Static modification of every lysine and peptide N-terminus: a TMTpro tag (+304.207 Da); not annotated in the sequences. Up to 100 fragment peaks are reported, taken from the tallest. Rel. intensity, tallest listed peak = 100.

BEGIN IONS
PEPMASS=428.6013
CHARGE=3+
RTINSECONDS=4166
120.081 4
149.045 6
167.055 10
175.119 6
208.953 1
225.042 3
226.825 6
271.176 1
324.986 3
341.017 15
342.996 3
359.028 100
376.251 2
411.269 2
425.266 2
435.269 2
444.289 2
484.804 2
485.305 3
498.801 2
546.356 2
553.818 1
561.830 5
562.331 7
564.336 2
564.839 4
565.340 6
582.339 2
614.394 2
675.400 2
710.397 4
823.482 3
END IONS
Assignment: RLGAFFIR (0.90)
Formula: C55[13C]7H99N15[15N]2O12 | Calculated monoisotopic mass: 1282.7835 Da | Intensity explained: 12% | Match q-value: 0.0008 | Observed mass: 1282.782 Da
Peak assignments: immonium F 120.081 | y1 175.119 | y2-NH3 271.176 | b5 2+ 425.266 | y3 435.269 | b6 2+ 498.801 | y4 582.339 | b3-NH3 614.394 | y6 710.397 | y7 823.482

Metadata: Cleavage enzyme: trypsin. Instrument = Orbitrap Fusion Lumos.